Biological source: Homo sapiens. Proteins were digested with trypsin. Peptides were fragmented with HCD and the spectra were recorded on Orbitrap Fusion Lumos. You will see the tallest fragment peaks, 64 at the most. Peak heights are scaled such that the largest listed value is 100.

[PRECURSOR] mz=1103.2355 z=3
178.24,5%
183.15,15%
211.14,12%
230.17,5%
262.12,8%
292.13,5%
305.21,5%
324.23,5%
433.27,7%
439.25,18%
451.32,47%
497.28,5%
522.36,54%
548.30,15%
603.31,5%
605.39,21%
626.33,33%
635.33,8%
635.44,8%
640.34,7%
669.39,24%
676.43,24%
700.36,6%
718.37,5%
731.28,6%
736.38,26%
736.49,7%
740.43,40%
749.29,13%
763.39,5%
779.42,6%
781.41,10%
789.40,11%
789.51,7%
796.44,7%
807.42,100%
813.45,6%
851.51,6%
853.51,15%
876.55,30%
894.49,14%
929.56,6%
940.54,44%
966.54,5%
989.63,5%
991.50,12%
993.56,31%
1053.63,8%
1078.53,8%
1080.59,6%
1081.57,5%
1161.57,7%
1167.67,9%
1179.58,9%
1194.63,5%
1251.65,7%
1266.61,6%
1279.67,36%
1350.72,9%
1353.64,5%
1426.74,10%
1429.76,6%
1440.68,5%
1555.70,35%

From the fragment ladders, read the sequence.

The precursor at m/z 1103.2355 with charge 3+ has a neutral mass of 3306.685 Da.

y series from the C-terminal end, starting value H2O + H+ (19.018):
y1 451.32: +432.30 = K(+304.21)
y2 522.36: +71.04 = A
y3 669.39: +147.03 = M(+15.99)
y4 740.43: +71.04 = A
y5 853.51: +113.08 = L/I
y6 940.54: +87.03 = S
y7 1053.63: +113.09 = L/I
y8 1167.67: +114.04 = N
y10 1429.76: +262.09 = a gap consistent with D + F, or M + M
Last y ion to MH+: 1877.93 = an open gap

Series: b; read from: N-terminus; start: a proton (1.007):
b1 433.27: +432.26 = Q with the terminal +304.21
b2 548.30: +115.03 = D
b3 635.33: +87.03 = S
b4 736.38: +101.05 = T
b5 807.42: +71.04 = A
b7 991.50: +184.08 = a gap consistent with P + S
b8 1078.53: +87.03 = S
b9 1179.58: +101.05 = T
b10 1266.61: +87.03 = S
b11 1353.64: +87.03 = S
b12 1440.68: +87.04 = S
b13 1555.70: +115.02 = D

b 1555.70 plus y 1429.76 differs from the neutral mass plus two protons by 323.24 = an open gap

Combined: [TMTpro]-QDSTA<gap 184.08>STSSSD<gap 323.24><gap 262.09>NLSLAM[Oxidation]AK[TMTpro]. These steps give only the mass of each gap. L stands for leucine or isoleucine, which have the same mass.

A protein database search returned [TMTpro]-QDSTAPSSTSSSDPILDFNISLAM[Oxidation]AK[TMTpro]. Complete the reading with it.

184.08 = PS (calculated 184.085)
323.24 = PIL (calculated 323.221)
262.09 = DF (calculated 262.095)
The whole peptide comes to 3306.679 Da, against 3306.685 measured.

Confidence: confident, 99%
Peak assignments: [(183.15, "internal PI-CO"), (211.14, "internal PI"), (262.12, "internal FN"), (305.21, "cleaved tag"), (324.23, "internal PIL"), (433.27, "b1"), (439.25, "internal DPIL"), (451.32, "y1"), (522.36, "y2"), (548.30, "b2"), (605.39, "y3-CH4SO"), (635.33, "b3"), (669.39, "y3"), (676.43, "y4-CH4SO"), (700.36, "internal PILDFN"), (718.37, "b4-H2O"), (736.38, "b4"), (740.43, "y4"), (779.42, "a5"), (789.40, "b5-H2O"), (789.51, "y5-CH4SO"), (807.42, "b5"), (853.51, "y5"), (876.55, "y6-CH4SO"), (940.54, "y6"), (989.63, "y7-CH4SO"), (991.50, "b7"), (1053.63, "y7"), (1078.53, "b8"), (1161.57, "b9-H2O"), (1167.67, "y8"), (1179.58, "b9"), (1266.61, "b10"), (1353.64, "b11"), (1429.76, "y10"), (1440.68, "b12"), (1555.70, "b13")]
Apparently also in the isolation window: [TMTpro]-LM[Oxidation]SELVSNGVQIYQFPTDDDTIAK[TMTpro], 3+, precursor 1103.58. Ions: y3 635.44, y4 736.49, b4 781.41, y5 851.51, b5 894.49, y6 966.54, b6 993.56, b7 1080.59, y7 1081.57, b8 1194.63, b9 1251.65, y9 1279.67, b10 1350.72, y10 1426.74